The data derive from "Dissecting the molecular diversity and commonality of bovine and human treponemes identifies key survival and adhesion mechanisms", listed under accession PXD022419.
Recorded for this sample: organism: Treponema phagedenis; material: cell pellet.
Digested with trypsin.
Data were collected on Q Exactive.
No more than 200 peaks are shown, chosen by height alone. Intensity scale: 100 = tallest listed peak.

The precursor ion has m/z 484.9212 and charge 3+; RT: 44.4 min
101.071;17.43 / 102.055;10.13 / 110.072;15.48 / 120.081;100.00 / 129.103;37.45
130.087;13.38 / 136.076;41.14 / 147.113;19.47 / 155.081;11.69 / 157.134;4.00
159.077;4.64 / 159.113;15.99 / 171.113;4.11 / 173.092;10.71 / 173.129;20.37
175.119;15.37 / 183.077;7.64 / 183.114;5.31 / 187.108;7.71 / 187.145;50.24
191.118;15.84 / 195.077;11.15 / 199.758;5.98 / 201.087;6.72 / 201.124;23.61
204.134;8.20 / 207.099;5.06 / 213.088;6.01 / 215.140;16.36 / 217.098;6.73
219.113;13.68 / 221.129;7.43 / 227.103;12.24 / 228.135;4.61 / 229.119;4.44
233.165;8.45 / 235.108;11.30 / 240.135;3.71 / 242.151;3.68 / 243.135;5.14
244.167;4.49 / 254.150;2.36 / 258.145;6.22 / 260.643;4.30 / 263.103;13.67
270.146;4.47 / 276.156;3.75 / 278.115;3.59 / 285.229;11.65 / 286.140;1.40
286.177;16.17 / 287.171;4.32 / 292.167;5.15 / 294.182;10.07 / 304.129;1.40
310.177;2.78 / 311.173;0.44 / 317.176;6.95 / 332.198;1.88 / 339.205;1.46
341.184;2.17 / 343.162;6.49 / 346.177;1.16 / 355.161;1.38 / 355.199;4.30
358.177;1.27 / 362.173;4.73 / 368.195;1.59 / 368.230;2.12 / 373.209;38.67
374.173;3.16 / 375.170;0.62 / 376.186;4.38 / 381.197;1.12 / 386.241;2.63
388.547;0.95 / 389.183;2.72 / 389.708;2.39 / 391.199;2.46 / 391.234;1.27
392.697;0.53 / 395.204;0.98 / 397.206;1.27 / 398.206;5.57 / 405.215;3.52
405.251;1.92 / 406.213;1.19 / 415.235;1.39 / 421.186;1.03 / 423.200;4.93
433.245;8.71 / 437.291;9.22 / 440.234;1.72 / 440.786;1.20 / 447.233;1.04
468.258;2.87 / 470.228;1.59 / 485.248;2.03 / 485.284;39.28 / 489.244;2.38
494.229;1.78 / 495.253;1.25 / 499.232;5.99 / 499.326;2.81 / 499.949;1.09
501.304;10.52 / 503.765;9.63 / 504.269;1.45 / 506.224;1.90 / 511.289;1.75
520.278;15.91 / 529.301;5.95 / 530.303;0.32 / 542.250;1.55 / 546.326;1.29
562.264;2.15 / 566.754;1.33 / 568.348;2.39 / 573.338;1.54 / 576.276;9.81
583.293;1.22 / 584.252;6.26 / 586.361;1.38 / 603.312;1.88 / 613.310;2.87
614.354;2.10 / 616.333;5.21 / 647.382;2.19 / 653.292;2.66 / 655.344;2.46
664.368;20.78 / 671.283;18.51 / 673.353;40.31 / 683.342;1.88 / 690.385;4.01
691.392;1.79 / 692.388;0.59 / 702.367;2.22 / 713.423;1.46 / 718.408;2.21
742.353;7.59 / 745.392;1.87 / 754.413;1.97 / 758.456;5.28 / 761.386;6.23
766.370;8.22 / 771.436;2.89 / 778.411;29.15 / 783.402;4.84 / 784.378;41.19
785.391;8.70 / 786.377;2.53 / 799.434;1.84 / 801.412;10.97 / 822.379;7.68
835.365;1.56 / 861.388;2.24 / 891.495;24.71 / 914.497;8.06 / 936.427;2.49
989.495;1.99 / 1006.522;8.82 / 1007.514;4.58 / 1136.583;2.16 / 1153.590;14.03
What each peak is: 120.081 immonium F, 136.076 immonium Y, 373.209 y(3), 129.103 y(1)-18, 778.411 y(6), 891.495 y(7), 664.368 y(5), 147.113 y(1), 1153.590 y(9), 130.087 y(1)-17, 173.092 a(2), 501.304 y(4), 102.055 a(1), 503.765 y(8)^2, 1006.522 y(8), 187.108 y(3)^2, 183.077 b(2)-18, 201.087 b(2), 343.162 int. DLN, 761.386 y(6)-17, 258.145 y(2)-18, 362.173 int. VFD, 376.186 int. FDL, 355.199 y(3)-18, 276.156 y(2), 242.151 y(4)-18^2, 391.199 int. LNY, 389.708 y(6)^2, 989.495 y(8)-17, 506.224 int. DLNY, 504.269 y(8)^2 isotope, 495.253 y(8)-17^2, 406.213 int. NYK, 381.197 y(6)-17^2
Leading candidate: EAVFDLNYKPEK
Posterior probability: 0.90
Modified residues: none; Formula: C67H101N15O21; Calculated monoisotopic mass: 1451.7296 Da; Precursor error: +8.3 ppm; Backbone bonds with an ion: 10 of 11; Source protein: shikimate dehydrogenase (NADP(+)) (FUT82_02890, A0A0B7H2V4); Location: 442-453
Apparently also in the isolation window: KGISLSANYPEFK (3+), giving 294.182 y(2), 386.241 b(4), 499.326 b(5), 520.278 y(4), 586.361 b(6), 683.342 y(5), 771.436 b(8)